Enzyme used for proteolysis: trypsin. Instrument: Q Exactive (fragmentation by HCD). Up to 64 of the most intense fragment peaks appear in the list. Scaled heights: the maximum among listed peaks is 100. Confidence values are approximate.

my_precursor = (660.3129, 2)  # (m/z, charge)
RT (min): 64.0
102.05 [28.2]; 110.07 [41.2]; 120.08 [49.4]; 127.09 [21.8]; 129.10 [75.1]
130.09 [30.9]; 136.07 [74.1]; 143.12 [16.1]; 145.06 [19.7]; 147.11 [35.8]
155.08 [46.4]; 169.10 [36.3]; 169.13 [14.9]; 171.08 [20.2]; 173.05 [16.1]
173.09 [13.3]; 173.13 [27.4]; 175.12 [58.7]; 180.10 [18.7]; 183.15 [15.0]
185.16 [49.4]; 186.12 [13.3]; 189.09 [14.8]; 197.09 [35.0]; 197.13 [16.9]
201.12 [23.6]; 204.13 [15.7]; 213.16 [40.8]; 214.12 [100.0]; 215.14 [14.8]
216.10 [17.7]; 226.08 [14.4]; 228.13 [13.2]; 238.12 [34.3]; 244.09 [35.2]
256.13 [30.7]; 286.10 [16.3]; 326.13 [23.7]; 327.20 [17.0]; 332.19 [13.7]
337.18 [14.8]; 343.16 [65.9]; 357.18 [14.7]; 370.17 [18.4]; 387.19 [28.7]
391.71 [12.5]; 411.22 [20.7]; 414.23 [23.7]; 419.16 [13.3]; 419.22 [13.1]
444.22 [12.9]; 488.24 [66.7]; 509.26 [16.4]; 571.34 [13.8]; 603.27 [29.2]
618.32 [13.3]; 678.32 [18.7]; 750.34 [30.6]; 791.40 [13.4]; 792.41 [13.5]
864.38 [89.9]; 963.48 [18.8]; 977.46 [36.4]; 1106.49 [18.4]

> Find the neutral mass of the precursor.
The value is 1318.611 Da, the product of (m/z − 1.00728) and 2.

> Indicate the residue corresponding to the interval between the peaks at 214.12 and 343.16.
That is a gap of 129.04, so it matches glutamate (E) (residue mass 129.04).

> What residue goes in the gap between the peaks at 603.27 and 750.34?
The gap is 147.07, which matches phenylalanine (F), residue mass 147.07.

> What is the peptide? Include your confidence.
VNEINFDTPDR
Estimated confidence: 0.99

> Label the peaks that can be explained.
* 175.12 = y1+ +R
* 387.19 = y3+ +PD
* 488.24 = y4+ +T
* 603.27 = y5+ +D
* 750.34 = y6+ +F
* 864.38 = y7+ +N
* 977.46 = y8+ +I
* 1106.49 = y9+ +E
* 214.12 = b2+ +VN
* 343.16 = b3+ +E
* 370.17 = y3-NH3+
* 197.09 = b2-NH3+
* 326.13 = b3-NH3+
* 186.12 = a2+
* 357.18 = internal NEI
* 102.05 = immonium E
* 120.08 = immonium F